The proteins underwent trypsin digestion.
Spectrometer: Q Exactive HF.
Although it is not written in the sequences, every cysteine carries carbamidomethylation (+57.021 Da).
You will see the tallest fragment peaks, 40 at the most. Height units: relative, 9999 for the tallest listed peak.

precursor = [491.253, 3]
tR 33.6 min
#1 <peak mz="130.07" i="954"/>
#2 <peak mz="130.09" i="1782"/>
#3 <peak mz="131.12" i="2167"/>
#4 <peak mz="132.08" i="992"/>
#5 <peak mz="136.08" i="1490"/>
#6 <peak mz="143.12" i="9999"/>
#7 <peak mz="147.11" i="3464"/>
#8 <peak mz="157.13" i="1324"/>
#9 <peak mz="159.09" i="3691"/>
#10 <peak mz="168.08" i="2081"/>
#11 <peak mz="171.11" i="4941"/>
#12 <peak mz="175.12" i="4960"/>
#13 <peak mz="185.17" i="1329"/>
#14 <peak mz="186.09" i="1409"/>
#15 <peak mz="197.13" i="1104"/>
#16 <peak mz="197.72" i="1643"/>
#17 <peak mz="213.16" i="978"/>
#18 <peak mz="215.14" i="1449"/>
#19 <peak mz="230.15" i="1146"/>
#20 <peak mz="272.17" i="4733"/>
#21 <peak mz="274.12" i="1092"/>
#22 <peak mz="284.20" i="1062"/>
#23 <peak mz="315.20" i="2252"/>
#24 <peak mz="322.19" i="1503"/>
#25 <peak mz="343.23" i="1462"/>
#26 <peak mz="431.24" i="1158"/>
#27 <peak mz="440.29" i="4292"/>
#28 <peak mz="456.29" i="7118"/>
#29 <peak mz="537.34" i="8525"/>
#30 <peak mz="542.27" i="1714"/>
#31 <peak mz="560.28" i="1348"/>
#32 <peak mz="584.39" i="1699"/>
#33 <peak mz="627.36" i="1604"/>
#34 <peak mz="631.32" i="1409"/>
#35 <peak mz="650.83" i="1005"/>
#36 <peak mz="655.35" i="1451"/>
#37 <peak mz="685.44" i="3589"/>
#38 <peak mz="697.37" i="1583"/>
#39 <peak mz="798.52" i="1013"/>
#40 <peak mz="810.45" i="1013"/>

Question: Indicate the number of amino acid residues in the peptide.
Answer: Residue count: 13.

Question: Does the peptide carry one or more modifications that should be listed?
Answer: Negative.

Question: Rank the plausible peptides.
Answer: RGQEALWAEGQAR, probability 99%

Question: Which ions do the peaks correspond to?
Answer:
* 175.12 = y_1
* 159.09 = immonium W
* 542.27 = b_5
* 627.36 = a_6
* 655.35 = b_6
* 631.32 = y_6
* 560.28 = y_5
* 431.24 = y_4
Probable second peptide in the scan: AVLCPPPVK/2 at m/z 490.79, with y_1 147.11, b_2 171.11, b_3 284.20, y_3 343.23, y_4 440.29, y_5 537.34, y_6 697.37, y_7 810.45